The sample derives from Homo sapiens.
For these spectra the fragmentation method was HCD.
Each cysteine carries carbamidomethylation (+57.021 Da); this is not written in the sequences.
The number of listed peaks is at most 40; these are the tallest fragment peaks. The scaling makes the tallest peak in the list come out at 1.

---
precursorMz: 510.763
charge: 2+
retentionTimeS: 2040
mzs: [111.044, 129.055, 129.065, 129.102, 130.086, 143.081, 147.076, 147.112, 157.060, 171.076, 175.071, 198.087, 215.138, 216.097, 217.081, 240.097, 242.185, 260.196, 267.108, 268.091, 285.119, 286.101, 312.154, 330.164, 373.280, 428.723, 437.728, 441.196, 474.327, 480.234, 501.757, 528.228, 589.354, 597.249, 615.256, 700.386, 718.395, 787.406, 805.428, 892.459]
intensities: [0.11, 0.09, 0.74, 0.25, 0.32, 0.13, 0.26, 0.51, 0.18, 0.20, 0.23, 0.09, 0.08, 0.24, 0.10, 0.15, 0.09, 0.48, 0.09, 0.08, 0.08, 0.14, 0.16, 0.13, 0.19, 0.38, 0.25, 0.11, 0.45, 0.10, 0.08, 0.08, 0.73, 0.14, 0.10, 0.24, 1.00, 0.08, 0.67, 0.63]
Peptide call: GASSEDTLLK - 0.99
Matched intensity: 81%
Backbone bonds with an ion: 8 of 9
Protein: Ubiquitin carboxyl-terminal hydrolase isozyme L1 (UCHL1, P09936)
Position in protein: 186-195
Precursor neutral mass: 1019.511 Da
Residues whose order the peaks leave open: G1-A2
Fragment matches:
mz,ion
129.065,b2
129.102,y1-H2O
130.086,y1-NH3
147.076,SS-CO internal
147.112,y1
157.060,SS-H2O internal
175.071,SS internal
198.087,b3-H2O
215.138,TL internal
216.097,b3
217.081,SE internal
242.185,y2-H2O
260.196,y2
285.119,b4-H2O
312.154,DTL-H2O internal
330.164,DTL internal
373.280,y3
437.728,y8-H2O++
474.327,y4
501.757,prec-H2O++
589.354,y5
700.386,y6-H2O
718.395,y6
805.428,y7
892.459,y8